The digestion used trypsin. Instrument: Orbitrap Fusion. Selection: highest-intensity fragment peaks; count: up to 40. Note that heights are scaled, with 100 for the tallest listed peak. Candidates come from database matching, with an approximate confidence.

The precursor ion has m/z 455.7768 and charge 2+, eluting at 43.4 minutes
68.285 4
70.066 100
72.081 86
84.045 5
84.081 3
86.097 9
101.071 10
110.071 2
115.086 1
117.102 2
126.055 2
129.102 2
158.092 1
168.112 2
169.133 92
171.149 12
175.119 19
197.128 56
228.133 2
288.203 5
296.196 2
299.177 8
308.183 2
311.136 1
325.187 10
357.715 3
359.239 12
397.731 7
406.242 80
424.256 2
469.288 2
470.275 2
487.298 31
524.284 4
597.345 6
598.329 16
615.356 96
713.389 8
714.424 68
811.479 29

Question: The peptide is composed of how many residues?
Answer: A total of 8 residues.

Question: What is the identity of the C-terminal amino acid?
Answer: R = arginine.

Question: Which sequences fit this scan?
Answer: VPVQQALR
Confidence in the match: almost certain
Other possibilities: n/a

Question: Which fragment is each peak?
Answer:
70.066 immonium P
615.356 y5
169.133 a2
72.081 immonium V
406.242 y7²⁺
714.424 y6
197.128 b2
487.298 y4
811.479 y7
175.119 y1
598.329 y5-NH3
359.239 y3
101.071 immonium Q
325.187 int(PVQ)
86.097 immonium L/I
397.731 y7-NH3²⁺
288.203 y2
84.045 immonium Q-NH3
524.284 int(PVQQA)
357.715 y6²⁺
228.133 int(VQ)
308.183 y5²⁺
469.288 y4-H2O
296.196 b3
470.275 y4-NH3
424.256 b4
158.092 y1-NH3

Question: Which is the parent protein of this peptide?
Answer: Uncharacterized protein (CHLRE_06g250100v5, A8HYV3), residues 351 to 358 (not unique: other genes encoding it, 1).

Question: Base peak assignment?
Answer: What appears at m/z 70.066 is immonium P, namely the immonium ion of proline.

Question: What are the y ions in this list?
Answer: y1, y2, y3, y4, y5, y6 and y7.